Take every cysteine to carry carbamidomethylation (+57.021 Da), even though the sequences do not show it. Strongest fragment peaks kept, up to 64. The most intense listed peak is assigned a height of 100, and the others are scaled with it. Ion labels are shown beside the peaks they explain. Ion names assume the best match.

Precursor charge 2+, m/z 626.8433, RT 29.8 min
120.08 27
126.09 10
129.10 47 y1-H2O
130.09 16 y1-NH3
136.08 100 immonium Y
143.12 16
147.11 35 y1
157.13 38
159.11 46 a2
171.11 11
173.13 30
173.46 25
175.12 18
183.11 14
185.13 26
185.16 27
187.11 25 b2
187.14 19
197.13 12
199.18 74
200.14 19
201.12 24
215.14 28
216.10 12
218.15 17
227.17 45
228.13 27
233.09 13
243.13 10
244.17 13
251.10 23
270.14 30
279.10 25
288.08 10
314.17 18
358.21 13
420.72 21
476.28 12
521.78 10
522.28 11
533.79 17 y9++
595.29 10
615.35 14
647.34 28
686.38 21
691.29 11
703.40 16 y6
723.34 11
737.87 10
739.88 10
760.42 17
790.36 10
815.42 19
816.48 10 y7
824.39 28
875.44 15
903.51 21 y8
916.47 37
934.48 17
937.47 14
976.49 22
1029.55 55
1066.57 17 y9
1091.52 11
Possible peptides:
1. SVYSIADIEKK (0.99)
Chemical formula: C56H93N13O19; Precursor mass error: +0.8 ppm; Matched intensity: 24%; Backbone bonds with an ion: 5 of 10; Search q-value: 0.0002; Order not shown by the fragments: S1-V2, A6-K10
Likely interfering peptide: AIEITQAAYDR, 2+, precursor 625.82. Ions: 175.12 (y1), 185.13 (b2), 314.17 (b3), 595.29 (y5), 723.34 (y6), 824.39 (y7), 937.47 (y8)

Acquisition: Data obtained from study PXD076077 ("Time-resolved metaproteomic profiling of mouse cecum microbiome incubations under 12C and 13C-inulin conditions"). Proteins were digested with trypsin. Setup: Orbitrap Fusion, HCD.